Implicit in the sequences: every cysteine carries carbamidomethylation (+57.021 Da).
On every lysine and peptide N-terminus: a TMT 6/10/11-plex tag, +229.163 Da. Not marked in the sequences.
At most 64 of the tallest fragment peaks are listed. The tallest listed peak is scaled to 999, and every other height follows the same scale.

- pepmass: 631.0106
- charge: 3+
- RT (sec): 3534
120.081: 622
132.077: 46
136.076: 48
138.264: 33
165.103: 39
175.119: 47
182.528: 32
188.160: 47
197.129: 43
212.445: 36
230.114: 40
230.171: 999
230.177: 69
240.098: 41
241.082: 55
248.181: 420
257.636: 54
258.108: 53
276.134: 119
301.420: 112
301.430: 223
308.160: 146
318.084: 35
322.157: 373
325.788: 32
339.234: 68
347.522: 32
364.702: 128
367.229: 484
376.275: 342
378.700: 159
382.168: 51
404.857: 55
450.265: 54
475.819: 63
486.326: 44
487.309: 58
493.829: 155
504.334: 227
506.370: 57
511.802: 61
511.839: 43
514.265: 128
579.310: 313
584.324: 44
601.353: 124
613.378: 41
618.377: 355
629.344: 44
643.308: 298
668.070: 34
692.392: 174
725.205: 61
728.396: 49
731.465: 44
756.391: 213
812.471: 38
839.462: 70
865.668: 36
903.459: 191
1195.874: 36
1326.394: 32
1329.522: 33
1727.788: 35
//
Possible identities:
1) HM[Oxidation]ELFQELNQK - 99%
Elemental formula: C78[13C]8H137N19[15N]2O24S
Precursor error: +1.3 ppm
Explained intensity: 69%
Bond coverage: 9 of 10
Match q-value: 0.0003
Precursor neutral mass: 1890.010 Da
Residues whose order the peaks leave open: Q6-E7
Peaks accounted for: 230.171 cleaved tag; 120.081 immonium F; 367.229 b1; 322.157 b3++; 618.377 y3; 376.275 y1; 579.310 b3-CH4SO; 643.308 b3; 504.334 y2; 756.391 b4; 903.459 b5; 692.392 b4-CH4SO; 378.700 b4++; 514.265 b2; 601.353 y3-NH3; 276.134 internal FQ; 839.462 b5-CH4SO; 339.234 a1; 487.309 y2-NH3; 257.636 b2++; 450.265 b2-CH4SO; 258.108 internal QE; 728.396 a4; 731.465 y4; 486.326 y2-H2O; 240.098 internal QE-H2O; 230.114 internal QE-CO

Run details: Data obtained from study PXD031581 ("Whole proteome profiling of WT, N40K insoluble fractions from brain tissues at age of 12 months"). The sample was taken from Mus musculus. The sample: run type: fraction series; material: hippocampus; time: 12 months of age; extract: RIPA-insoluble fraction (8 M urea, 2% SDS); tmt mix: wild type and N40K transgenic; fraction: 15. Enzymatic digestion was performed using trypsin. Mass spectrometer Q Exactive HF, fragmentation HCD.